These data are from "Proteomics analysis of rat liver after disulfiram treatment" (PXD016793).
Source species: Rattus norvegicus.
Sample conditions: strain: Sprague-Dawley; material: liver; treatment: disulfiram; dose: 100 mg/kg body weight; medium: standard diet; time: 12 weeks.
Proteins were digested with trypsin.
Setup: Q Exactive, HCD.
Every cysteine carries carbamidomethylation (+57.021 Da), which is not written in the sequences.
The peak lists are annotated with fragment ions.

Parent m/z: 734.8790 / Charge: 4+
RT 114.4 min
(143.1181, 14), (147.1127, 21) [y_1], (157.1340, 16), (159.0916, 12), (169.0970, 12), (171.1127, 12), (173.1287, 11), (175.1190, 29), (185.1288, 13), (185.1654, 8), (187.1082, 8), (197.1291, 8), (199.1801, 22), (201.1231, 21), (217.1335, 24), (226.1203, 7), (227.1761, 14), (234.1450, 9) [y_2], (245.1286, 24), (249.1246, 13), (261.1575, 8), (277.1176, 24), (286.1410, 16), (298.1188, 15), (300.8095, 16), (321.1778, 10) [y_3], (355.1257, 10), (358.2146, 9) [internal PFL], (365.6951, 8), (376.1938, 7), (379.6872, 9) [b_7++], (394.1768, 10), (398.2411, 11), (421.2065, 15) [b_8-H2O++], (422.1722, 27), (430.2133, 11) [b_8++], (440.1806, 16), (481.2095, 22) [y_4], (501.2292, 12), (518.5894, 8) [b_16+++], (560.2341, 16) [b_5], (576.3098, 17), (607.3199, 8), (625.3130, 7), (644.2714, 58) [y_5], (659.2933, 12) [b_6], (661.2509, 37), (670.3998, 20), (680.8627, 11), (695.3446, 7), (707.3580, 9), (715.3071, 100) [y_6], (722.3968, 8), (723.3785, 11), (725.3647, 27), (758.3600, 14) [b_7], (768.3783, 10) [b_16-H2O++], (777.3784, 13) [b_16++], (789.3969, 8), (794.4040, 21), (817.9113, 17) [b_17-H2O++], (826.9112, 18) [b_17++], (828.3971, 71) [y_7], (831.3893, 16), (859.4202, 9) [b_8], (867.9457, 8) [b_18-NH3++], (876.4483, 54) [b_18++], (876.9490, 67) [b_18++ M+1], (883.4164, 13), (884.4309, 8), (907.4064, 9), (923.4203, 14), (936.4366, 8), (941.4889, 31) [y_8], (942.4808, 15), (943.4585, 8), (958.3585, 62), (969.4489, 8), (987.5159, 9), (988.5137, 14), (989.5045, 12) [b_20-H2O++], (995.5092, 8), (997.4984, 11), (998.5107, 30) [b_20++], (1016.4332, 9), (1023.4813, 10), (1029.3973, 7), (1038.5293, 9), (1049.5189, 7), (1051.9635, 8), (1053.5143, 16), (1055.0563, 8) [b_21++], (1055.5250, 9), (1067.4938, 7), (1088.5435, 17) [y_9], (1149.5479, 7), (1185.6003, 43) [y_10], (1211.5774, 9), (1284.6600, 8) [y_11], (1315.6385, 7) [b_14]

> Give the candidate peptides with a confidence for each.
{"NNHGHVVTVASAAGHTVVPFLLAYCSSK": "99%"}

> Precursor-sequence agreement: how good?
Since the calculated m/z is 734.8764, the error works out to +3.6 ppm.

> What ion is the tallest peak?
m/z 715.3071 = y_6; the last 6 residues (AYCSSK), charge 1+.